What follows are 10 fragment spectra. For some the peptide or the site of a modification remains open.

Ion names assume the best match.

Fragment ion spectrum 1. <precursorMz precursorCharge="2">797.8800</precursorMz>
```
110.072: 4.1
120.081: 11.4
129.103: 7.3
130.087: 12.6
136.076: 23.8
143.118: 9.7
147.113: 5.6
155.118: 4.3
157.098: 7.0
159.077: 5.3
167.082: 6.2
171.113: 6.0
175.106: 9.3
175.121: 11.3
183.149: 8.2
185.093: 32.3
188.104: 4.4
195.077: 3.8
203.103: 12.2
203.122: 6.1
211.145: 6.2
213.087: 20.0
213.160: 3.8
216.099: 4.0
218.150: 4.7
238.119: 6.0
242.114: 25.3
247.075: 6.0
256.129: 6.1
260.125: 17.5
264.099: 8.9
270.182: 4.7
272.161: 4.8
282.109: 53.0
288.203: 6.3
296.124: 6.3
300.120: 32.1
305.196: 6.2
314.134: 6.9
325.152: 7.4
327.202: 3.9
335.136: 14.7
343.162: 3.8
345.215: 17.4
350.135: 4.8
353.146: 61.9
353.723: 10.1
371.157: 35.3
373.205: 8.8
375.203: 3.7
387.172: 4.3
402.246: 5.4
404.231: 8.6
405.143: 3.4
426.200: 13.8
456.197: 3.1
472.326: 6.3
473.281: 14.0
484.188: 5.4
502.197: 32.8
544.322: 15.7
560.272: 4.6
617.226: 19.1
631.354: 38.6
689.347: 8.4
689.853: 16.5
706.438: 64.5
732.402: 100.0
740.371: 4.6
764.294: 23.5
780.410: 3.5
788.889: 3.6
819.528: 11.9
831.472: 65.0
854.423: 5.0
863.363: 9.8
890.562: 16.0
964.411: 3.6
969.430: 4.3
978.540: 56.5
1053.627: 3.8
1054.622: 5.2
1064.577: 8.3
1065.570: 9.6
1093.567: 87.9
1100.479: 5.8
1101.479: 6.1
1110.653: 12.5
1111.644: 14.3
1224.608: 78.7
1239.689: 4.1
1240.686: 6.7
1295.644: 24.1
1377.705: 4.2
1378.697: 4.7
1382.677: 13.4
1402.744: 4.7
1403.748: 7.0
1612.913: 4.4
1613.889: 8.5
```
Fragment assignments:
- 175.121: y1
- 288.203: y2
- 402.246: y3
- 473.281: y4
- 544.322: y5
- 631.354: y6
- 732.402: y7
- 831.472: y8
- 978.540: y9
- 1093.567: y10
- 1224.608: y11
- 1295.644: y12
- 1382.677: y13
- 740.371: y14^2+
- 213.087: b2
- 300.120: b3
- 371.157: b4
- 502.197: b5
- 617.226: b6
- 764.294: b7
- 863.363: b8
- 964.411: b9
- 195.077: b2-H2O
- 282.109: b3-H2O
- 353.146: b4-H2O
- 484.188: b5-H2O
- 185.093: a2
- 343.162: a4
- 159.077: int(SA)
- 238.119: int(PSA-H2O)
- 242.114: int(TSA-H2O)
- 247.075: int(MD)
- 256.129: int(PSA)
- 260.125: int(TSA)
- 387.172: int(PSAM)
- 405.143: int(SAMD)
- 120.081: imm(F)
Proposed sequence: DPSAMDFVTSAANLR - very strong, 99%
Monoisotopic mass: 1593.7457 Da

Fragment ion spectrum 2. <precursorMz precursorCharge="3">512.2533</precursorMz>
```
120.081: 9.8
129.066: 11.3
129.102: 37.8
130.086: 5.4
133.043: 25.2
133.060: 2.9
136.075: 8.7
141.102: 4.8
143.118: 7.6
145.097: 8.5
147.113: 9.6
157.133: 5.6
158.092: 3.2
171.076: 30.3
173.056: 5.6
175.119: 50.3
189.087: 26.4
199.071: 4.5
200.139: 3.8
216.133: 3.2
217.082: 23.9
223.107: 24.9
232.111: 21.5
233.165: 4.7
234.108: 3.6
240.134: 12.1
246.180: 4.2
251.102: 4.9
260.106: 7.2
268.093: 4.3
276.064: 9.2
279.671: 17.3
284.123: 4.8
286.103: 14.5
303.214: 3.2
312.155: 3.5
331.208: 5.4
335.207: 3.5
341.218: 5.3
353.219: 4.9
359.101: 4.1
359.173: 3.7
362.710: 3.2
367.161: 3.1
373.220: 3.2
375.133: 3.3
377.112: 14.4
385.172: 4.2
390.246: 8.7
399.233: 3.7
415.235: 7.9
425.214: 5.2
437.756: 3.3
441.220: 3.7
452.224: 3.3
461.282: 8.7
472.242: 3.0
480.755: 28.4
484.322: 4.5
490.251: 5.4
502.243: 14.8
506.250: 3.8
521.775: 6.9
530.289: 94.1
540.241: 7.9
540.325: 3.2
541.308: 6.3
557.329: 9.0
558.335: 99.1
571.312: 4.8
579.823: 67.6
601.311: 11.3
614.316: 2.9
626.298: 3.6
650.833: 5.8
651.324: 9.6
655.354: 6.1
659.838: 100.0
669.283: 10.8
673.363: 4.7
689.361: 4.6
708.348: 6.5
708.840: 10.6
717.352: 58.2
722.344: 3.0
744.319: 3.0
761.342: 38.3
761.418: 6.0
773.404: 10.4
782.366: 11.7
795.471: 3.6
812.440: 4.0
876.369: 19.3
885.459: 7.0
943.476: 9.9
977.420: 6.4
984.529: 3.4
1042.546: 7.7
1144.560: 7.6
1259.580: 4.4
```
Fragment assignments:
- 175.119: y1
- 303.214: y2
- 390.246: y3
- 461.282: y4
- 558.335: y5
- 279.671: y5^2+
- 673.363: y6
- 415.235: y7^2+
- 480.755: y8^2+
- 530.289: y9^2+
- 579.823: y10^2+
- 659.838: y11^2+
- 717.352: y12^2+
- 217.082: b2
- 377.112: b3
- 977.420: b8
- 158.092: y1-NH3
- 373.220: y3-NH3
- 540.325: y5-H2O
- 541.308: y5-NH3
- 655.354: y6-H2O
- 812.440: y7-NH3
- 943.476: y8-NH3
- 472.242: y8-NH3^2+
- 1042.546: y9-NH3
- 521.775: y9-NH3^2+
- 571.312: y10-NH3^2+
- 650.833: y11-H2O^2+
- 651.324: y11-NH3^2+
- 708.348: y12-H2O^2+
- 708.840: y12-NH3^2+
- 199.071: b2-H2O
- 359.101: b3-H2O
- 189.087: a2
- 506.250: p-H2O^3+
- 216.133: int(SK)
- 232.111: int(C[Carbamidomethyl]V-CO)
- 260.106: int(C[Carbamidomethyl]V)
- 276.064: int(DC[Carbamidomethyl])
- 284.123: int(DPA)
- 359.173: int(C[Carbamidomethyl]VV)
- 375.133: int(DC[Carbamidomethyl]V)
- 502.243: int(VMRD)
- 133.043: imm(C(cam))
Proposed sequence: TDC[Carbamidomethyl]VVMRDPASKR - very strong, 99%
Monoisotopic mass: 1533.7392 Da

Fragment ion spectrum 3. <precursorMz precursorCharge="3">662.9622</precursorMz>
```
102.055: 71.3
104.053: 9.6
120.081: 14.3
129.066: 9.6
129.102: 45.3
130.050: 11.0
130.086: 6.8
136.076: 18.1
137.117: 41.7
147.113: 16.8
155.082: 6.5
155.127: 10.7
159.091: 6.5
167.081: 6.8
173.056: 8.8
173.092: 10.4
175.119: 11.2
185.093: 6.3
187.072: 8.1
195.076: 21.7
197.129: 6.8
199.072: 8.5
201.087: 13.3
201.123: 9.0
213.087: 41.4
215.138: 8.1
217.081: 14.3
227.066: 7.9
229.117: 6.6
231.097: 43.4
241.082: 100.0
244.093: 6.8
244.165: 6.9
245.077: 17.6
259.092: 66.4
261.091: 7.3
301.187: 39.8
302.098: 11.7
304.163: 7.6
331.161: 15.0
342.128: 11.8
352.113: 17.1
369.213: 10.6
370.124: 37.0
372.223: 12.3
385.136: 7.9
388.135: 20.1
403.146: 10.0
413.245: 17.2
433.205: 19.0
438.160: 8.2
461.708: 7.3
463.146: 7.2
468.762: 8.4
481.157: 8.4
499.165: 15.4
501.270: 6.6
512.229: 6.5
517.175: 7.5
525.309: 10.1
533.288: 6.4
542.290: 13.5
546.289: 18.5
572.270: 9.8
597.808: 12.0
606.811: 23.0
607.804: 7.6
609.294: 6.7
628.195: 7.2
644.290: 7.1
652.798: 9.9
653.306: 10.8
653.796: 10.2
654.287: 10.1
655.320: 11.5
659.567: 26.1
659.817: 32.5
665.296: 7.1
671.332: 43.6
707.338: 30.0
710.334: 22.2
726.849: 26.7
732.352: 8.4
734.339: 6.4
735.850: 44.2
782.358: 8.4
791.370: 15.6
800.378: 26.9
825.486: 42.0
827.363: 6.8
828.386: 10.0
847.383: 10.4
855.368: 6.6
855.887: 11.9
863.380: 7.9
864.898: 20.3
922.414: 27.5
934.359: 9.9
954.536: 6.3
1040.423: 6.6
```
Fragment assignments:
- 147.113: y1
- 301.187: y3
- 372.223: y4
- 501.270: y5
- 825.486: y8
- 413.245: y8^2+
- 954.536: y9
- 542.290: y10^2+
- 606.811: y11^2+
- 671.332: y12^2+
- 735.850: y13^2+
- 800.378: y14^2+
- 864.898: y15^2+
- 259.092: b2
- 388.135: b3
- 517.175: b4
- 129.102: y1-H2O
- 130.086: y1-NH3
- 468.762: y9-H2O^2+
- 533.288: y10-H2O^2+
- 597.808: y11-H2O^2+
- 726.849: y13-H2O^2+
- 791.370: y14-H2O^2+
- 855.887: y15-H2O^2+
- 241.082: b2-H2O
- 370.124: b3-H2O
- 499.165: b4-H2O
- 102.055: a1
- 231.097: a2
- 155.082: int(PG)
- 173.092: int(EA-CO)
- 197.129: int(PV)
- 201.087: int(EA)
Proposed sequence: EEEEEEEEEPVKEAPGK - very strong, 99%
Monoisotopic mass: 1985.8589 Da

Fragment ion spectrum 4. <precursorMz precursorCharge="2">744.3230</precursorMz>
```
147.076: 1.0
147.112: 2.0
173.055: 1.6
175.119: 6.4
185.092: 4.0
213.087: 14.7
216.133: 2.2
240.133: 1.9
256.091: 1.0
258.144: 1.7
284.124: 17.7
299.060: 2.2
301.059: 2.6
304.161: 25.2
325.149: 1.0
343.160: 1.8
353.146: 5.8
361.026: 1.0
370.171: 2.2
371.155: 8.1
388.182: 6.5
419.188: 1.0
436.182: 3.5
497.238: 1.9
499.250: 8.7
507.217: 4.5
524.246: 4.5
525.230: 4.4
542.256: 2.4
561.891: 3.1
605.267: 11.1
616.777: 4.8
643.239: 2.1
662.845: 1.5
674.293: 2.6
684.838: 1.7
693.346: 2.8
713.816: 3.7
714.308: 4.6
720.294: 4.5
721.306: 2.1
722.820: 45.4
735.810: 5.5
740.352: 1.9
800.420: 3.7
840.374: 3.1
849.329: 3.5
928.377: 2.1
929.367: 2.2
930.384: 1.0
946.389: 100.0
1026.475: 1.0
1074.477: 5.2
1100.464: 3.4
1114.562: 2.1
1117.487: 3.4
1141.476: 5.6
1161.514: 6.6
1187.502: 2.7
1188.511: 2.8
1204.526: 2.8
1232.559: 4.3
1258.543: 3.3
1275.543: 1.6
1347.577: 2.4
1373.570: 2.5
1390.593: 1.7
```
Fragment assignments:
- 175.119: y1
- 304.161: y2
- 419.188: y3
- 605.267: y4
- 720.294: y5
- 849.329: y6
- 946.389: y7
- 1117.487: y8
- 1204.526: y9
- 1390.593: y11
- 213.087: b2
- 284.124: b3
- 371.155: b4
- 542.256: b5
- 928.377: y7-H2O
- 929.367: y7-NH3
- 1100.464: y8-NH3
- 1187.502: y9-NH3
- 1373.570: y11-NH3
- 353.146: b4-H2O
- 524.246: b5-H2O
- 525.230: b5-NH3
- 185.092: a2
- 343.160: a4
- 735.810: p-NH3^2+
- 643.239: int(PEDWD)
- 1188.511: y9-NH3 isotope
Proposed sequence: PDASK[Carbamyl]PEDWDER - strong, 85% or [Carbamyl]-PDASKPEDWDER - very weak, 10%
Monoisotopic mass: 1486.6325 Da

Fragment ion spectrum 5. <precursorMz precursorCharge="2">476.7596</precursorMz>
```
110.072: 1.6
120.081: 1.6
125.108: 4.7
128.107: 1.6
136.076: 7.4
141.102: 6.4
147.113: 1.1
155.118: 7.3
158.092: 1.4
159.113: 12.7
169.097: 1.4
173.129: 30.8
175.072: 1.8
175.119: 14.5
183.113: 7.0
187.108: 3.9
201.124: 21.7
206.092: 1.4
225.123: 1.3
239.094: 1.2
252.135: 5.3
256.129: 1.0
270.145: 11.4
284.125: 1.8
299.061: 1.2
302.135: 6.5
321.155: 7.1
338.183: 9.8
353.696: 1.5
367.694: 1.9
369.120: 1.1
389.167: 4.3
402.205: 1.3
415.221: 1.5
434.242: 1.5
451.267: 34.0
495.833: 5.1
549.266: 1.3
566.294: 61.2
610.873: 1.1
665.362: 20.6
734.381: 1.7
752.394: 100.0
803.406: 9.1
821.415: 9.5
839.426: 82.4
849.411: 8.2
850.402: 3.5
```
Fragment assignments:
- 175.119: y1
- 338.183: y2
- 451.267: y3
- 566.294: y4
- 665.362: y5
- 752.394: y6
- 839.426: y7
- 201.124: b2
- 158.092: y1-NH3
- 321.155: y2-NH3
- 434.242: y3-NH3
- 549.266: y4-NH3
- 734.381: y6-H2O
- 367.694: y6-H2O^2+
- 821.415: y7-H2O
- 183.113: b2-H2O
- 270.145: b3-H2O
- 173.129: a2
- 159.113: int(SV-CO)
- 169.097: int(SV-H2O)
- 175.072: int(SS)
- 187.108: int(SV)
- 284.125: int(SVD-H2O)
- 302.135: int(SVD)
- 389.167: int(SSVD)
- 415.221: int(SVDI)
- 136.076: imm(Y)
Proposed sequence: LSSVDIYR - very strong, 99%
Monoisotopic mass: 951.5025 Da

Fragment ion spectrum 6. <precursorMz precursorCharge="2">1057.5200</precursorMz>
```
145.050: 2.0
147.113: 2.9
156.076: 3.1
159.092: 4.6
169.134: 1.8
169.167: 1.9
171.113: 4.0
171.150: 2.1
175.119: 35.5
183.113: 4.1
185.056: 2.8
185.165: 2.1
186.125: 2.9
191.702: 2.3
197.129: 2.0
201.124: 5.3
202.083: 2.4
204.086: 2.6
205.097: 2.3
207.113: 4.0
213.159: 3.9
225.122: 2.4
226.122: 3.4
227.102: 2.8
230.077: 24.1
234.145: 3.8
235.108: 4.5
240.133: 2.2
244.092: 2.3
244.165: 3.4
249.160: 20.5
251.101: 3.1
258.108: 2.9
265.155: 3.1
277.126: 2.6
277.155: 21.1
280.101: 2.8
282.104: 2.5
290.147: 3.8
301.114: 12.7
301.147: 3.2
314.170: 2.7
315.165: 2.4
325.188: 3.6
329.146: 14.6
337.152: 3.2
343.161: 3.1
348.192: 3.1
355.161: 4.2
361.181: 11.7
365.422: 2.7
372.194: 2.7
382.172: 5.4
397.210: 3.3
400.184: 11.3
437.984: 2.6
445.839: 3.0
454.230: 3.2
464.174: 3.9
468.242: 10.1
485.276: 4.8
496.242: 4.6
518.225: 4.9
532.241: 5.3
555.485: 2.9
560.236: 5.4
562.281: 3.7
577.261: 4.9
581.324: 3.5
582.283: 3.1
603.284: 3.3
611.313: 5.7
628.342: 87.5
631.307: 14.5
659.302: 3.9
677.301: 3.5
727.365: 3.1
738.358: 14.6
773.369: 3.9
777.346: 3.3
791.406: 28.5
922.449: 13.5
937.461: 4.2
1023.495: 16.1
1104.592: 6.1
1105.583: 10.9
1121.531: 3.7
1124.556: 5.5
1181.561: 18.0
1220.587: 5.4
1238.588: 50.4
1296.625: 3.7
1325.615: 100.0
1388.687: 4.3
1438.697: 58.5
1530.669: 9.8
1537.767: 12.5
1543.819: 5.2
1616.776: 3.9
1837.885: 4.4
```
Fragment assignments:
- 175.119: y1
- 290.147: y2
- 361.181: y3
- 628.342: y6
- 791.406: y7
- 922.449: y8
- 1023.495: y9
- 1124.556: y10
- 1181.561: y11
- 1238.588: y12
- 1325.615: y13
- 1438.697: y14
- 1537.767: y15
- 1837.885: y18
- 277.155: b2
- 348.192: b3
- 577.261: b5
- 611.313: y6-NH3
- 582.283: y11-H2O^2+
- 1220.587: y12-H2O
- 560.236: b5-NH3
- 659.302: b6-NH3
- 249.160: a2
- 171.113: int(GI)
- 183.113: int(LS-H2O)
- 185.165: int(VL-CO)
- 201.124: int(LS)
- 202.083: int(SGG)
- 207.113: int(YA-CO)
- 213.159: int(VL)
- 230.077: int(N[Deamidated]N)
- 235.108: int(YA)
- 301.114: int(AN[Deamidated]N)
- 315.165: int(LSGG)
- 329.146: int(N[Deamidated]NV)
- 400.184: int(AN[Deamidated]NV)
- 454.230: int(PGIAD)
Proposed sequence: LYAN[Deamidated]NVLSGGTTMYPGIADR - weak, 55% or LYANN[Deamidated]VLSGGTTMYPGIADR - weak, 40%

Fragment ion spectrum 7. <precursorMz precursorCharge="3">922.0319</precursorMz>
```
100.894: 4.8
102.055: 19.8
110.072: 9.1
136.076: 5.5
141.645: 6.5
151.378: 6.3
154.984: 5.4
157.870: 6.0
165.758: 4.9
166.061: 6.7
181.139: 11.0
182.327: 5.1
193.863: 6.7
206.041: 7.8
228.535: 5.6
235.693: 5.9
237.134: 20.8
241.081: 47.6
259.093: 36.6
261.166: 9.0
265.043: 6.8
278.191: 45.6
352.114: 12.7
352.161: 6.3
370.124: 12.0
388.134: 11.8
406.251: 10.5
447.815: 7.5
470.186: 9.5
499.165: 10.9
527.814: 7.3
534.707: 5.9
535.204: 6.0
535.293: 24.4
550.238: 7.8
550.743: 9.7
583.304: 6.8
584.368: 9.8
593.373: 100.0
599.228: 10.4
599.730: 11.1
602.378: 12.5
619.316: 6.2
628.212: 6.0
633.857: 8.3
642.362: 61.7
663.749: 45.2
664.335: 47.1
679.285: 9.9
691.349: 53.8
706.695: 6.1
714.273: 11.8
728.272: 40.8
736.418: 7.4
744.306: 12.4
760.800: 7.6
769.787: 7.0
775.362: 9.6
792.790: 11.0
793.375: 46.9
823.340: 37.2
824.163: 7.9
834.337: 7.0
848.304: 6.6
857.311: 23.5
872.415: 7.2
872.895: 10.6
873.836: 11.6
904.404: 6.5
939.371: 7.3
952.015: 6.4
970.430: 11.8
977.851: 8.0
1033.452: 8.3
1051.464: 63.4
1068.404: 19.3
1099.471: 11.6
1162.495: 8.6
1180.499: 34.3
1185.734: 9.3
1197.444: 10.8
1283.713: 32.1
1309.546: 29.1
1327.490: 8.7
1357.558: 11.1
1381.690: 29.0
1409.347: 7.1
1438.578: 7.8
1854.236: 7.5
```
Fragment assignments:
- 259.093: y2-H2O
- 388.134: y3-H2O
- 102.055: imm(E)
Proposed sequence: [Carbamyl]-QQ[Deamidated]QQQQKQQEEEEEEEEEEEE - very weak, 10% or [Carbamyl]-QQQQ[Deamidated]QQKQQEEEEEEEEEEEE - very weak, 5% or [Carbamyl]-QQQQQ[Deamidated]QKQQEEEEEEEEEEEE - very weak, 5% or [Carbamyl]-QQQ[Deamidated]QQQKQQEEEEEEEEEEEE - very weak, 5% or another sequence or form - moderate, 75%

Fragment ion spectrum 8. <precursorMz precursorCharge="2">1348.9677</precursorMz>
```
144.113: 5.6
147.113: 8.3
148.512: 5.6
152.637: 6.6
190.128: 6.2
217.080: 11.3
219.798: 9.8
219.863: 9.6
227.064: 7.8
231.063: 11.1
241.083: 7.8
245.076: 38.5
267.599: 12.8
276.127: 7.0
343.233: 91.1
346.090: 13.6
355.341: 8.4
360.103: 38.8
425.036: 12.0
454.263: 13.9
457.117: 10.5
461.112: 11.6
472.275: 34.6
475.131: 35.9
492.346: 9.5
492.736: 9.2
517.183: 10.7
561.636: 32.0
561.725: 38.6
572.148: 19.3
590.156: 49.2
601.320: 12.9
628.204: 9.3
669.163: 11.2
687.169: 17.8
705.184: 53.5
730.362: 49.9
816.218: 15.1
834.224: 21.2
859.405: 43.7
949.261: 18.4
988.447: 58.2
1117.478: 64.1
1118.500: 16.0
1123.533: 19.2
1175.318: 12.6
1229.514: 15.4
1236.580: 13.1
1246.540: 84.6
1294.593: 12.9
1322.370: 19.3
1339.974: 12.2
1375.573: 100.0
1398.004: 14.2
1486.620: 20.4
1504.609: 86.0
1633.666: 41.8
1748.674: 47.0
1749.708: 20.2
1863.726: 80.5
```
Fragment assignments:
- 147.113: y1
- 343.233: y3
- 472.275: y4
- 601.320: y5
- 730.362: y6
- 859.405: y7
- 988.447: y8
- 1117.478: y9
- 1246.540: y10
- 1375.573: y11
- 1504.609: y12
- 1633.666: y13
- 1748.674: y14
- 1863.726: y15
- 245.076: b2
- 360.103: b3
- 475.131: b4
- 590.156: b5
- 705.184: b6
- 834.224: b7
- 949.261: b8
- 1322.370: b11
- 454.263: y4-H2O
- 1229.514: y10-NH3
- 1486.620: y12-H2O
- 227.064: b2-H2O
- 457.117: b4-H2O
- 572.148: b5-H2O
- 687.169: b6-H2O
- 816.218: b7-H2O
- 1175.318: b10-H2O
- 217.080: a2
- 1339.974: p-H2O^2+
- 231.063: int(DD)
- 346.090: int(DDD)
- 461.112: int(DDDD)
Proposed sequence: DEDDDDEDDEEEEEEEEEEPVK - very strong, 99%
Monoisotopic mass: 2695.9264 Da

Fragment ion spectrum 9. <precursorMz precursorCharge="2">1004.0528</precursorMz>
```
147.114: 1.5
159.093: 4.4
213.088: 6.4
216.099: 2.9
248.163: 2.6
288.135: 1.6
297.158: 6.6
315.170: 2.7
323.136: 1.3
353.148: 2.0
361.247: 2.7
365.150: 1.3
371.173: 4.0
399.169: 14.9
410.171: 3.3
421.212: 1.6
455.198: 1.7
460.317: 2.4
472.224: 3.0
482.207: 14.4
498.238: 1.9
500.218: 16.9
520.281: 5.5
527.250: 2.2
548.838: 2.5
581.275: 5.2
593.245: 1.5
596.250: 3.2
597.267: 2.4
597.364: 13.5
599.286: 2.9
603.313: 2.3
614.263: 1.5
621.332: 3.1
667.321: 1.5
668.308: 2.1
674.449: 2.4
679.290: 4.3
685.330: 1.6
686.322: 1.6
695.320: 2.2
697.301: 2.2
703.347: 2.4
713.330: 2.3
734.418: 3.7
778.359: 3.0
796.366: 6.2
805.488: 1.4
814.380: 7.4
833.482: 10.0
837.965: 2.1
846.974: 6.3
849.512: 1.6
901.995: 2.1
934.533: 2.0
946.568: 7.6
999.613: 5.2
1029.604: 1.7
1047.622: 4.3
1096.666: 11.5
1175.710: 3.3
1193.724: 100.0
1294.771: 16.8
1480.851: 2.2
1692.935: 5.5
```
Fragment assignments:
- 147.114: y1
- 248.163: y2
- 361.247: y3
- 460.317: y4
- 674.449: y6
- 999.613: y9
- 1096.666: y10
- 548.838: y10^2+
- 1193.724: y11
- 597.364: y11^2+
- 1294.771: y12
- 1480.851: y13
- 1692.935: y15
- 846.974: y15^2+
- 315.170: b3
- 527.250: b5
- 713.330: b6
- 814.380: b7
- 1175.710: y11-H2O
- 837.965: y15-H2O^2+
- 901.995: y16-H2O^2+
- 297.158: b3-H2O
- 695.320: b6-H2O
- 796.366: b7-H2O
- 213.088: int(PD)
- 216.099: int(SQ)
- 288.135: int(WT)
- 399.169: int(PDW)
- 421.212: int(PPPE)
- 500.218: int(PDWT)
- 520.281: int(PPPEV)
- 597.267: int(PDWTP)
- 621.332: int(PPPEVT)
- 159.093: imm(W)
Proposed sequence: VSQPDWTPPPEVTLVLTK - very strong, 99%
Monoisotopic mass: 2006.0724 Da

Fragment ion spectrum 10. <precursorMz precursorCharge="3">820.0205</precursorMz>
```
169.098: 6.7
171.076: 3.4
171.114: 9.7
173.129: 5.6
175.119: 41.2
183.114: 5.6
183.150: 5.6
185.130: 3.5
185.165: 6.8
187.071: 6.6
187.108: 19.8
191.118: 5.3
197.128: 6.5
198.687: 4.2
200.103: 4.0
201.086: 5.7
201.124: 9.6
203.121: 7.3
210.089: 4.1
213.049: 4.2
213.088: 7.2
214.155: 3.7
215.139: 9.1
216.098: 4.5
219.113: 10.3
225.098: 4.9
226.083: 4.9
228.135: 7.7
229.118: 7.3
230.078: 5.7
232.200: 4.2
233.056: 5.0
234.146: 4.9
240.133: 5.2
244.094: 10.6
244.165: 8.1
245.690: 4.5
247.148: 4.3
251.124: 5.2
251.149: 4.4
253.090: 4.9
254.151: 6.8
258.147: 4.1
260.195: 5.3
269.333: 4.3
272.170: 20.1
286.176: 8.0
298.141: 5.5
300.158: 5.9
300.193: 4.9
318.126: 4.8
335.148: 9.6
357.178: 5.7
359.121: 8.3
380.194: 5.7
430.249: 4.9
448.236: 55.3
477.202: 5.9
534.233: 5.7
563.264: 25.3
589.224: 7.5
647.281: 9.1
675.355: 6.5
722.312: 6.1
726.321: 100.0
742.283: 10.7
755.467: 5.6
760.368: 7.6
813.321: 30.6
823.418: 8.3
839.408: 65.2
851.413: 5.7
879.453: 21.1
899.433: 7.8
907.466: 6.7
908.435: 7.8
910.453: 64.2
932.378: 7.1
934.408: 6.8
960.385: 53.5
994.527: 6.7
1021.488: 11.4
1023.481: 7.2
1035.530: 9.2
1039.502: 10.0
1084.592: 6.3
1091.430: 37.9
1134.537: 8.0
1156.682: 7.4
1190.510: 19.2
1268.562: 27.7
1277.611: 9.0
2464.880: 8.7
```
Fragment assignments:
- 175.119: y1
- 335.148: y2
- 448.236: y3
- 563.264: y4
- 726.321: y5
- 839.408: y6
- 910.453: y7
- 1039.502: y8
- 1268.562: y10
- 380.194: b3
- 742.283: b6
- 813.321: b7
- 960.385: b8
- 1091.430: b9
- 1190.510: b10
- 318.126: y2-NH3
- 1021.488: y8-H2O
- 215.139: a2
- 185.130: int(AI)
- 191.118: int(AF-CO)
- 201.086: int(EA)
- 201.124: int(DI-CO)
- 216.098: int(NE-CO)
- 219.113: int(AF)
- 225.098: int(HS)
- 226.083: int(NE-H2O)
- 229.118: int(DI)
- 230.078: int(DN)
- 244.094: int(NE)
- 359.121: int(DNE)
Proposed sequence: LEHSDC[Carbamidomethyl]AFMVDNEAIYDIC[Carbamidomethyl]R - very strong, 99%
Monoisotopic mass: 2457.0399 Da

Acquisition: In terms of species, the sample is from Homo sapiens. The spectra were recorded with HCD fragmentation.